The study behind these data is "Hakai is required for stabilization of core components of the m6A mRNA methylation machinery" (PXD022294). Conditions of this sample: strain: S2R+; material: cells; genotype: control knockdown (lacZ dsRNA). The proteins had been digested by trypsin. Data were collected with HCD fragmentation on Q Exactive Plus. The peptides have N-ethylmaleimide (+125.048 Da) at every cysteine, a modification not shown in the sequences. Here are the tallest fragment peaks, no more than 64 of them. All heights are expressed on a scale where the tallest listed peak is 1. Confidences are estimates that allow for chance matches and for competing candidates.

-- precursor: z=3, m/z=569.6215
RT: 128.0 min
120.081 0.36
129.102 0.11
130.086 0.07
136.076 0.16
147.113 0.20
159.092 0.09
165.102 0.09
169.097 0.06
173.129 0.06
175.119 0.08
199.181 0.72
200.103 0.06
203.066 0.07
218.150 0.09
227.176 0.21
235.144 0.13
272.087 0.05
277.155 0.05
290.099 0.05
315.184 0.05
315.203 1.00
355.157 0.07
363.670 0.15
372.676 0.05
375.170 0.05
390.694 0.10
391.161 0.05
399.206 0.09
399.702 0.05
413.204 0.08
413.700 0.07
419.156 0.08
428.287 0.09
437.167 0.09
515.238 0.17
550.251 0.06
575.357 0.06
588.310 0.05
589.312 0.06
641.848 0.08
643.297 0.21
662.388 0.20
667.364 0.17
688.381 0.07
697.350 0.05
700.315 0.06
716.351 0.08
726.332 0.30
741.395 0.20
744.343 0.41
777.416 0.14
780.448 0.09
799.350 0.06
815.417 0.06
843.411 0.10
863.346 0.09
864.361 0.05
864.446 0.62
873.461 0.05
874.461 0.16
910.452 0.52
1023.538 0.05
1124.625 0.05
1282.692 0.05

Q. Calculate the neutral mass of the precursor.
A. 1705.843 Da, which is the difference m/z − 1.00728 multiplied by 3.

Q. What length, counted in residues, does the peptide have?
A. Peptide length = 15 residues.

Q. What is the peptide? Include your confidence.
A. GRWDQTVSDSFIPAK (0.99)

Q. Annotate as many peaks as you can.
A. imm F (120.081), y1-18 (129.102), y1-17 (130.086), y1 (147.113), imm W (159.092), internal PA (169.097), internal SD (203.066), y2 (218.150), internal SDS-18 (272.087), internal SDS (290.099), y3 (315.203), b6-18^2+ (363.670), b6^2+ (372.676), b7-18^2+ (413.204), b7-17^2+ (413.700), y4 (428.287), internal SDSF (437.167), b4 (515.238), y5 (575.357), b5 (643.297), y6 (662.388), a6 (716.351), b6-18 (726.332), b6 (744.343), y7 (777.416), a7 (815.417), b7 (843.411), y8 (864.446)

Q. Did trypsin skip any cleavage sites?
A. After R2; 1 in total.

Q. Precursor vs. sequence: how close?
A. theoretical_mz=569.6214; error=+0.2 ppm.

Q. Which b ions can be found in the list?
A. b4, b5, b6 and b7.